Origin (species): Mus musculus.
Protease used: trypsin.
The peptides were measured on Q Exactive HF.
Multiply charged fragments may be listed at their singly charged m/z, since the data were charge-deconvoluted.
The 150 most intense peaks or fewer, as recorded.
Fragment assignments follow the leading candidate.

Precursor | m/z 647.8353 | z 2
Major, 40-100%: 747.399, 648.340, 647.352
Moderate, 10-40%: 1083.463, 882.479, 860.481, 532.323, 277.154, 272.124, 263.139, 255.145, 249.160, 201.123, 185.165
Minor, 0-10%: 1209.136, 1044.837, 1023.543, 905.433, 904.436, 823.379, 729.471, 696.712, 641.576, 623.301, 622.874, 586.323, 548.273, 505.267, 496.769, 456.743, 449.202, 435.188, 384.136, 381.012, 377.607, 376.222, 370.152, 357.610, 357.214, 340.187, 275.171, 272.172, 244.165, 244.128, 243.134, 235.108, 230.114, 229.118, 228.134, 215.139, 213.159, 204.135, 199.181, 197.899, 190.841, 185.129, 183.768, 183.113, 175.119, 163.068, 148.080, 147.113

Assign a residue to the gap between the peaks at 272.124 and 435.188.
The residue matching the gap of 163.064 is tyrosine (Y), residue mass 163.063.

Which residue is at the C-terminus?
K, that is, lysine.

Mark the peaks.
147.113 is y1; 204.135 is y2; 275.171 is y3; 747.399 is y8; 860.481 is y9; 1023.543 is y10; 272.124 is b3; 435.188 is b4; 548.273 is b5; 244.128 is a3; 376.222 is int(VYL)

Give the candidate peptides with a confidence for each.
- GDVYLVGTTNAGK [99%]

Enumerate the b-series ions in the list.
b3, b4 and b5.